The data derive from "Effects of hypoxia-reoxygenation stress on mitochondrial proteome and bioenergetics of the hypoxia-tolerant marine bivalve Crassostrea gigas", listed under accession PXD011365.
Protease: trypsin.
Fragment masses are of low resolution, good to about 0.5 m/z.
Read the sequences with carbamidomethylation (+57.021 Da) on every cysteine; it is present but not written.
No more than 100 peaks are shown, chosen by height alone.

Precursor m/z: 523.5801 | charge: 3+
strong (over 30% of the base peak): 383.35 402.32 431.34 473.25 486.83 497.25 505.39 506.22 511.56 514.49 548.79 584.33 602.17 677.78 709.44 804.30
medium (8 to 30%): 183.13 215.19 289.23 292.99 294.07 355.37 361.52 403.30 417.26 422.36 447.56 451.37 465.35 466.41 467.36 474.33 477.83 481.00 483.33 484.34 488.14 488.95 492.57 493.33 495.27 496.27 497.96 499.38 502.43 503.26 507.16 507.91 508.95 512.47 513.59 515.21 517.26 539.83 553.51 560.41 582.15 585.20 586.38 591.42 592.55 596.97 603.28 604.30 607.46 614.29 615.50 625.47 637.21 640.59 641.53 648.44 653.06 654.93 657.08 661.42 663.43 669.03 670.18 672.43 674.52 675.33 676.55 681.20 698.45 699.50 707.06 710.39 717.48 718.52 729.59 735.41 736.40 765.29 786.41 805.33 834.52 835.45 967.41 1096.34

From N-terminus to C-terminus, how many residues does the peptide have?
Its length is 13 residues.

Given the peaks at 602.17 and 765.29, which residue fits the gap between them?
It works out to 163.12, which fits tyrosine (Y) (residue mass 163.06).

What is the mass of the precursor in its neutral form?
1567.718 Da, calculated as (m/z − 1.00728) × 3.

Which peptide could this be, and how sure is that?
TLEEMAEYEAINR, 99%

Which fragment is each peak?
[(289.23, "y2"), (402.32, "y3"), (602.17, "y5"), (765.29, "y6"), (383.35, "y6^2"), (483.33, "y8^2"), (677.78, "y11^2"), (215.19, "b2"), (604.30, "b5"), (675.33, "b6"), (804.30, "b7"), (967.41, "b8"), (484.34, "b8^2"), (584.33, "b10^2"), (473.25, "y4 or b4"), (548.79, "y9^2 or b9^2"), (1096.34, "b9 or y9"), (403.30, "y3 13C"), (603.28, "y5 13C"), (805.33, "b7 13C")]

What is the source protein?
Calx-beta domain-containing protein (A0A8W8HRQ7), residues 64 to 76; the same sequence is also encoded elsewhere (other genes: 1).